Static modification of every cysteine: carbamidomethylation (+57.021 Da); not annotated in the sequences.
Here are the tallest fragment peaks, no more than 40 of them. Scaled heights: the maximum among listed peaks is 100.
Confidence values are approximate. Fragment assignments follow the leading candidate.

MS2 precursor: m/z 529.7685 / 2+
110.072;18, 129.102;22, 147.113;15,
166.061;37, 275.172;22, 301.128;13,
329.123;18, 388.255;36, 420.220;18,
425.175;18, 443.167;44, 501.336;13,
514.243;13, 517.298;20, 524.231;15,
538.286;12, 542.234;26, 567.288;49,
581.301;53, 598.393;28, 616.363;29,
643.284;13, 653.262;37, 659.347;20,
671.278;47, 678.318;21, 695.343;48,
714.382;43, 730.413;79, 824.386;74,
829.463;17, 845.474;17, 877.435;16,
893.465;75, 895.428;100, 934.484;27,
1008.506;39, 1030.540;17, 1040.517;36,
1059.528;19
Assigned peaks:
y1	147.113
y3	275.172
y4	388.255
y5	517.298
y6	616.363
y7	730.413
y8	893.465
b1	166.061
b2	329.123
b3	443.167
b4	542.234
b5	671.278
y1-H2O	129.102
b5-H2O	653.262
a2	301.128
a4	514.243
a5	643.284
immonium H	110.072
Rank 1: (fo)-HYNVELGAK
Probability correct: 90%
Other possibilities: nothing close
Mods: formylation on the N-terminus; Elemental formula: C47H71N13O15; Error: +3.0 ppm; Share of listed intensity explained: 45%; Backbone bonds with an ion: 7 of 8; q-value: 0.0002; Protein's organism: Chlamydomonas reinhardtii; Order not shown by the fragments: G7-A8

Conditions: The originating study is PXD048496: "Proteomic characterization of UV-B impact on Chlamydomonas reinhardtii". Organism: Chlamydomonas reinhardtii. The proteins were cleaved with trypsin. These spectra were measured on Q Exactive HF.